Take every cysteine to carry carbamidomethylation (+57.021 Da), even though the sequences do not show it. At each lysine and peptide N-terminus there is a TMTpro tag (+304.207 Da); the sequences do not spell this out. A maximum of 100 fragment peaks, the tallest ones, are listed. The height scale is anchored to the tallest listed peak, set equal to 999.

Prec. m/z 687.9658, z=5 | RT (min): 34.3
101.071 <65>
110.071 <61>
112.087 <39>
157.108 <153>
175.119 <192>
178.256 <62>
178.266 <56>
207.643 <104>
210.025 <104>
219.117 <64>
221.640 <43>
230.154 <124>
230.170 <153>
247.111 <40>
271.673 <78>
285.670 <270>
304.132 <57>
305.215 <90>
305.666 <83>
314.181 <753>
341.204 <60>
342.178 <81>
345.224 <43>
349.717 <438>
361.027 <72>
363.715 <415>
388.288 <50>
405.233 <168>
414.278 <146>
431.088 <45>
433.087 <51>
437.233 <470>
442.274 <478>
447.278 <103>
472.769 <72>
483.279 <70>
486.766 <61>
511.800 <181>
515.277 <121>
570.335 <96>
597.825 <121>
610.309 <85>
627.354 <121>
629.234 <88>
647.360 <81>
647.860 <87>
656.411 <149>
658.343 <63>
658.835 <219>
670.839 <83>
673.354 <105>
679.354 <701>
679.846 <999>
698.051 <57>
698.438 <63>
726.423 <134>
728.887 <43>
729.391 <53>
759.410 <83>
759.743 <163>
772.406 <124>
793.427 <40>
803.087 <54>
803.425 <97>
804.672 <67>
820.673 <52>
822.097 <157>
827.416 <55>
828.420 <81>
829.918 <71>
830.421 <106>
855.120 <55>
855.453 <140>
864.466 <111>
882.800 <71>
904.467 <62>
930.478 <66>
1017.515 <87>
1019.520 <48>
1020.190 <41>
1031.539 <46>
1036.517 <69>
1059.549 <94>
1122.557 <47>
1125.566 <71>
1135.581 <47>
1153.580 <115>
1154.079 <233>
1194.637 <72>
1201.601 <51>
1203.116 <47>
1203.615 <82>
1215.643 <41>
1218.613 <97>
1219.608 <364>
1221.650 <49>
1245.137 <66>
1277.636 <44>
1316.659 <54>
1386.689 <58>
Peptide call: HQGVM(+15.99)VGMGQKDSYVGDEAQSKR - 99%
Chemical formula: C127[13C]21H242N36[15N]6O46S2
Calculated mass: 3434.7856 Da
Bond coverage: 16 of 22
Order not shown by the fragments: G9-K11, G16-D17, A19-K22
Matched peaks: 101.071 -> imm Q | 110.071 -> imm H | 112.087 -> imm R-NH3 | 157.108 -> y1-H2O | 175.119 -> y1 | 221.640 -> b1^2 | 285.670 -> b2^2 | 304.132 -> internal GVM(+15.99) | 305.215 -> whole tag | 305.666 -> b3-NH3^2 | 314.181 -> b3^2 | 363.715 -> b4^2 | 414.278 -> a1 | 437.233 -> b5^2 | 442.274 -> b1 | 447.278 -> y5^2 | 486.766 -> b6^2 | 511.800 -> y6^2 | 515.277 -> b7^2 | 570.335 -> b2 | 597.825 -> y8^2 | 627.354 -> b3 | 647.360 -> y9^2 | 647.860 -> y9^2 iso1 | 726.423 -> b4 | 728.887 -> y10^2 | 729.391 -> y10^2 iso1 | 759.410 -> y15^3 | 759.743 -> y15^3 iso1 | 772.406 -> y11^2 | 803.087 -> y16^3 | 803.425 -> y16^3 iso1 | 822.097 -> y17^3 | 829.918 -> y12^2 | 830.421 -> y12^2 iso1 | 855.120 -> y18^3 | 855.453 -> b5-H2O | 1194.637 -> y8

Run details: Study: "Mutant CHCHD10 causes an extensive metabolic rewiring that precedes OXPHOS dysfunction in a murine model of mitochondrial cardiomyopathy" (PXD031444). Source organism: Mus musculus. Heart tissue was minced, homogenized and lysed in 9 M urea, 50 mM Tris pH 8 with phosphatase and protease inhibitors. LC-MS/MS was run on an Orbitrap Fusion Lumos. Conditions of this sample: material: heart. The protein sample was treated with trypsin for digestion. Note that the data were acquired on Orbitrap Fusion Lumos with HCD fragmentation.